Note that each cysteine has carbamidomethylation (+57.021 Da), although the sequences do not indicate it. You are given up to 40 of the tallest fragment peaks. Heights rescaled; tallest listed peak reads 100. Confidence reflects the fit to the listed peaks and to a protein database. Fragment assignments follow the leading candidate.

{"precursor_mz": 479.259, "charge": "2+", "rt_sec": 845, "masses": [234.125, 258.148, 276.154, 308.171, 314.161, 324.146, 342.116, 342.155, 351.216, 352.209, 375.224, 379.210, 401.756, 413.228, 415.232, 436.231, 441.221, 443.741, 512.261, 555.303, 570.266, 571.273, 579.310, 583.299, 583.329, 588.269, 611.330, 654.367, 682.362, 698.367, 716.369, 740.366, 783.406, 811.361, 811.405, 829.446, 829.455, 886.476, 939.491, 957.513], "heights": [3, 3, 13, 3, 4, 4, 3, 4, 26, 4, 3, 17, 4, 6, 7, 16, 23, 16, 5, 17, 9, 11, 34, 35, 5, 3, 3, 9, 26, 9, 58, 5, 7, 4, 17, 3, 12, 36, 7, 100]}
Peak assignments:
- y2+ +EK, 276.15
- y3+ +V, 375.22
- y5+ +GF, 579.31
- y6+ +H, 716.37
- y7+ +L, 829.46
- y7++, 415.23
- y8+ +G, 886.48
- y8++, 443.74
- b4+, 379.21
- b5+ +G, 436.23
- b6+ +F, 583.30
- b7+ +V, 682.36
- b8+ +E, 811.41
- y2-H2O+, 258.15
- y6-H2O+, 698.37
- a4+, 351.22
- a6+, 555.30
- a7+, 654.37
- p+, 957.51
- int. GLH, 308.17
- int. HGF, 342.16
- int. HGFV, 441.22
Hits:
* AGLHGFVEK	high, 99%
Modified residues: none
Explained intensity: 85%
Backbone bonds with an ion: 8 of 8
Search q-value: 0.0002
From protein: Sec translocon accessory complex subunit YajC (Amuc_0275, B2UMR1)
Organism: Akkermansia muciniphila
Measured neutral mass: 956.503 Da
Specificity: one end was not made by the enzyme
Order taken from the database: none

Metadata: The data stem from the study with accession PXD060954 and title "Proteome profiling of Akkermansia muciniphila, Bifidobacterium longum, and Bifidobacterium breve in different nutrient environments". Source species: Akkermansia muciniphila ATCC BAA-835. Conditions of this sample: strain: ATCC BAA-835; treatment: monoculture; medium: BHI base medium; material: cell pellet; time: 24 h. Protease used: trypsin. What were the spectra measured on? timsTOF Pro.